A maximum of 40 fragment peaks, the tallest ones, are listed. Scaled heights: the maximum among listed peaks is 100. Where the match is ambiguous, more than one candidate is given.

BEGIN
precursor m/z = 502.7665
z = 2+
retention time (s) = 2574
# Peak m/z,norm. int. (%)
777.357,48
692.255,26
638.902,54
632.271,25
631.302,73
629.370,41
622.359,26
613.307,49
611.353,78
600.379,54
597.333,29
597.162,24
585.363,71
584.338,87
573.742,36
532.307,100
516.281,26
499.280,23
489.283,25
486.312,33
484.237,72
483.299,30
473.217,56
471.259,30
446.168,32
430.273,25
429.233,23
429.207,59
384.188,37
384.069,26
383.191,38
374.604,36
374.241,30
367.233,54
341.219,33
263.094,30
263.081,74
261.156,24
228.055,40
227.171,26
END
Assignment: IIFTGPIDE
Match confidence: 90%
PTMs: none | Chemical formula: C47H73N9O15 | Theoretical neutral mass: 1003.5226 Da | Error: -4.1 ppm | Explained intensity: 30% | Backbone bonds with an ion: 5 of 8 | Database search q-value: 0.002 | Order taken from the database: T4-G5, D8-E9
Marked peaks: 227.171 [b2], 263.081 [y2], 374.241 [b3], 383.191 [internal GPID], 473.217 [y4], 532.307 [b5], 611.353 [b6-H2O], 629.370 [b6], 631.302 [y6]

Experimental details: The sample was taken from Caulobacter vibrioides NA1000. The sample: strain: NA1000; medium: PYE. Digest: trypsin. Analysis was carried out on timsTOF Pro.